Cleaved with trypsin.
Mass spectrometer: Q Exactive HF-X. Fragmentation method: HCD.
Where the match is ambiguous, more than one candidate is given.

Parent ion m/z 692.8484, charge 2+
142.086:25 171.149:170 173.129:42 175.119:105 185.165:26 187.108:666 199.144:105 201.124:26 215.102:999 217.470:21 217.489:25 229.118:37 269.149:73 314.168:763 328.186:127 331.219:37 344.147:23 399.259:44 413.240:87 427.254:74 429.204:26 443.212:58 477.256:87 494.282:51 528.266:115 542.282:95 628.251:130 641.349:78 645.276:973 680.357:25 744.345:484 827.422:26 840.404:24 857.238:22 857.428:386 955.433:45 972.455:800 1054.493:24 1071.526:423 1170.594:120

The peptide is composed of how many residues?
Residue count: 11.

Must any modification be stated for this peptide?
Yes. Present: trioxidation on C8.

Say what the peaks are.
175.119 -> y1+ +R, 331.219 -> y2+ +R, 494.282 -> y3+ +Y, 645.276 -> y4+ +C[+47.9847], 744.345 -> y5+ +V, 857.428 -> y6+ +L, 972.455 -> y7+ +D, 1071.526 -> y8+ +V, 1170.594 -> y9+ +V, 215.102 -> b2+ +DV, 314.168 -> b3+ +V, 413.240 -> b4+ +V, 528.266 -> b5+ +D, 641.349 -> b6+ +L, 477.256 -> y3-NH3+, 628.251 -> y4-NH3+, 840.404 -> y6-NH3+, 955.433 -> y7-NH3+, 187.108 -> a2+, 171.149 -> internal VV-CO, 199.144 -> internal VV, 201.124 -> internal DL-CO, 229.118 -> internal DL, 328.186 -> internal VDL, 427.254 -> internal VVDL

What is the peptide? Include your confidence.
DVVVDLVC[+47.9847]YRR (prob. 0.90)